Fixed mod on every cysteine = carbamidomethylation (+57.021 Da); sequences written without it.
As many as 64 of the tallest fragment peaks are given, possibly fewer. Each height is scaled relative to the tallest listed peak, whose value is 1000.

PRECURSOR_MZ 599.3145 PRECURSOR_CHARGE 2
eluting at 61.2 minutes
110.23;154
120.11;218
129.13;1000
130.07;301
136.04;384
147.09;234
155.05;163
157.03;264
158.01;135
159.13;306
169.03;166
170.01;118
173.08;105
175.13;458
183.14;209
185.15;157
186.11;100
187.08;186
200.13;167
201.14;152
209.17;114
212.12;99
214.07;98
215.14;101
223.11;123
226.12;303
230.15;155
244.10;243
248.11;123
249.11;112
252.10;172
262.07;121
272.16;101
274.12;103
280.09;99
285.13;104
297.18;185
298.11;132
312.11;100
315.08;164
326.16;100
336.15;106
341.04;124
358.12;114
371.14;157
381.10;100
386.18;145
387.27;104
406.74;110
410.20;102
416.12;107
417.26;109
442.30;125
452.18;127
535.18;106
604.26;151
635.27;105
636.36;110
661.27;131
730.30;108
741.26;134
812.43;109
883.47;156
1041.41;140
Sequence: (carb)-ISAAAHNELTK 90%
Calculated monoisotopic mass: 1196.6150 Da
Precursor mass error: -0.4 ppm
Explained intensity: 38%
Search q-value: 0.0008
Species: Escherichia coli
Measured neutral mass: 1196.614 Da
Fragment annotation:
a1 129.13
y1 147.09
b1 157.03
b2-H2O 226.12
y2-H2O 230.15
b2 244.10
y2 248.11
b3-H2O 297.18
b3 315.08
a4 358.12
y6^2+ 371.14
b4 386.18
y7^2+ 406.74
y8^2+ 442.30
y5 604.26
y6 741.26
y7 812.43
y8 883.47
y10 1041.41

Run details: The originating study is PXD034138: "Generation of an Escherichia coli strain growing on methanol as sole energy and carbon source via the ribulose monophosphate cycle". Source species: Escherichia coli. Sample conditions: material: cells. Proteolysis was carried out with trypsin. MS used: Orbitrap Fusion Lumos. The fragment scans are low resolution (about ±0.5 m/z).